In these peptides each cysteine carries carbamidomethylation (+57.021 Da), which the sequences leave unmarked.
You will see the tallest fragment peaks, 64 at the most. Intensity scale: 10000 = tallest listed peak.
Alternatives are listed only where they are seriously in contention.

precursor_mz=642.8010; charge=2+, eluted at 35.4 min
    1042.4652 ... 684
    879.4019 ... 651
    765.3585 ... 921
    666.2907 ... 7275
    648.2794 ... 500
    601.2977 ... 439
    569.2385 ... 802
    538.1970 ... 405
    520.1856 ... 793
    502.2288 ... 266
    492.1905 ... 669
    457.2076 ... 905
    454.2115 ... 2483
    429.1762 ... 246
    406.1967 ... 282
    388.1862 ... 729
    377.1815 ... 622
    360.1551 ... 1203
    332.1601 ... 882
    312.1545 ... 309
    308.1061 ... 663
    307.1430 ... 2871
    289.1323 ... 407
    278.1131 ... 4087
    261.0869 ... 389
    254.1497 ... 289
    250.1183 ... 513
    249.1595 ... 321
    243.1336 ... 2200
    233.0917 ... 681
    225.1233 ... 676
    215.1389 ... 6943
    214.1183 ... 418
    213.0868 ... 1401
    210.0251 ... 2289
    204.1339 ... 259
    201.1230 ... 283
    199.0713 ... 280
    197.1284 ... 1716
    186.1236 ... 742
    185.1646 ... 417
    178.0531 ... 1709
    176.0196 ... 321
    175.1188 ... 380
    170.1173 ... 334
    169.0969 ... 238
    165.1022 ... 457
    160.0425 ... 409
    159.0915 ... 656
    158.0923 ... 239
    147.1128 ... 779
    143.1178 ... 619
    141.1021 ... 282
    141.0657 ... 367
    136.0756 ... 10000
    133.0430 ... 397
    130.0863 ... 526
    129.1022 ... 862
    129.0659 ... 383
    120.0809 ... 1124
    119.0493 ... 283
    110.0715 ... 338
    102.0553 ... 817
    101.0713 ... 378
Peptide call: ELYNVPDFCK (secure, 99%)
Mods: only the fixed ones
Monoisotopic mass: 1283.5856 Da
Explained intensity: 78%
Backbone bonds with an ion: 8 of 9
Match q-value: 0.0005
Annotation: 147.1128 [y_1], 307.1430 [y_2], 454.2115 [y_3], 569.2385 [y_4], 666.2907 [y_5], 765.3585 [y_6], 879.4019 [y_7], 1042.4652 [y_8], 243.1336 [b_2], 406.1967 [b_3], 129.1022 [y_1-18], 130.0863 [y_1-17], 289.1323 [y_2-18], 648.2794 [y_5-18], 225.1233 [b_2-18], 388.1862 [b_3-18], 502.2288 [b_4-18], 601.2977 [b_5-18], 102.0553 [a_1], 215.1389 [a_2], 186.1236 [int(NV-28)], 197.1284 [int(VP)], 213.0868 [int(PD)], 214.1183 [int(NV)], 250.1183 [int(YN-28)], 278.1131 [int(YN)], 308.1061 [int(FC)], 312.1545 [int(VPD)], 360.1551 [int(PDF)], 377.1815 [int(YNV)], 520.1856 [int(PDFC)], 120.0809 [immonium F], 133.0430 [immonium C(cam)], 136.0756 [immonium Y]

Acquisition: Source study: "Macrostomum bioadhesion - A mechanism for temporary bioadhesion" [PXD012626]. Species of origin: Macrostomum lignano. Experimental condition: strain: DV1; material: adhesive footprints. Proteins were proteolysed with trypsin. Spectra from Q Exactive, fragmentation method HCD.